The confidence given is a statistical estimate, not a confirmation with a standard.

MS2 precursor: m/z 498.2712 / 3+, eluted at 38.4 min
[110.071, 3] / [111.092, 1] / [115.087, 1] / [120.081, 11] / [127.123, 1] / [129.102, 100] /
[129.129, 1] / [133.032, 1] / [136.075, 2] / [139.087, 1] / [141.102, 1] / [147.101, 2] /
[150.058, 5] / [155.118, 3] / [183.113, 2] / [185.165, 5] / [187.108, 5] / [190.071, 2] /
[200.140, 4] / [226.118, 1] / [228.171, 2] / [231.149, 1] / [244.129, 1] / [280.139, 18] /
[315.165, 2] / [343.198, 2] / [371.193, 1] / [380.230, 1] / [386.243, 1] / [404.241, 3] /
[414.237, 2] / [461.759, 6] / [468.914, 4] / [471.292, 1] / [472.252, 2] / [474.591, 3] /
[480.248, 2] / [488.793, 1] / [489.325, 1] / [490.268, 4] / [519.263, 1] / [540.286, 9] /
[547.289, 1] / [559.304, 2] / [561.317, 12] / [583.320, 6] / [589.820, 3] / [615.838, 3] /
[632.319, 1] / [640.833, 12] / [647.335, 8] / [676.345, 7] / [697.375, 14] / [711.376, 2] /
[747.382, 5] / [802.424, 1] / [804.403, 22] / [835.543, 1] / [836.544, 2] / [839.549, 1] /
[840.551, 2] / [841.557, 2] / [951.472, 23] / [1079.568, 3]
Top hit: AKDVKFGADARALM
Est. probability: 0.99
Modified residues: none
Elemental formula: C65H109N19O19S
Error: +3.3 ppm
Cleavages seen: 11 of 13
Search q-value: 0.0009
Neutral mass: 1491.792 Da
Residues whose order the peaks leave open: A10-A12
Ions assigned: 150.06 y1, 561.32 y5, 676.35 y6, 747.38 y7, 804.40 y8, 951.47 y9, 1079.57 y10, 540.29 y10²⁺, 589.82 y11²⁺, 647.34 y12²⁺, 711.38 y13²⁺, 474.59 y13³⁺, 200.14 b2, 315.17 b3, 414.24 b4, 615.84 b12²⁺, 183.11 b2-NH3, 386.24 a4, 343.20 internal-KDV, 471.29 internal-KDVK, 490.27 internal-DVKF, 120.08 imm F

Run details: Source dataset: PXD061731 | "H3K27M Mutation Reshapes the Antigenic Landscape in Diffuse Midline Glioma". The sample under study is from Homo sapiens. Sample details: strain: BT245; material: cells; genotype: H3K27M knockout (mutant H3F3A allele disrupted); health: diffuse midline glioma, H3K27-altered; treatment: untreated; medium: tumour stem medium; extract: HLA class I immunoprecipitation (W6/32). Was there a digestion step? No, the peptides were measured without protease treatment. Mass spectrometer: Orbitrap Exploris 480. Fragmentation method: HCD.